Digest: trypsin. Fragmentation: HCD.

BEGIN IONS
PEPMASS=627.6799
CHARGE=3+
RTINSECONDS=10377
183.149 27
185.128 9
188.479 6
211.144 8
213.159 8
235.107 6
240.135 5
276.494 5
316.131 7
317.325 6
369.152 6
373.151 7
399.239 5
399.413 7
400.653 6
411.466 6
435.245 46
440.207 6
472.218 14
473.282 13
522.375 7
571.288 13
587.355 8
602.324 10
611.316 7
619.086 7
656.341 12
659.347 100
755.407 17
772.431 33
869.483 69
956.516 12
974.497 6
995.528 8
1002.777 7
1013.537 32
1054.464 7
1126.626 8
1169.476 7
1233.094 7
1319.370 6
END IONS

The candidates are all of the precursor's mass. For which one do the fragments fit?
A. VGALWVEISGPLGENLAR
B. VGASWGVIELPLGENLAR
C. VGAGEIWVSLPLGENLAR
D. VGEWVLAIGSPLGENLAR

The answer is D.

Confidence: 99%
Assigned peaks:
int(PL-CO) 183.149
int(LA) 185.128
int(PL) 211.144
int(VL) 213.159
int(EW) 316.131
int(GEW) 373.151
int(WVL) 399.239
y8²⁺ 435.245
b4 472.218
y4 473.282
b5 571.288
y5 602.324
y6 659.347
b7 755.407
y7 772.431
y8 869.483
y9 956.516
y10-H2O 995.528
y10 1013.537
y11 1126.626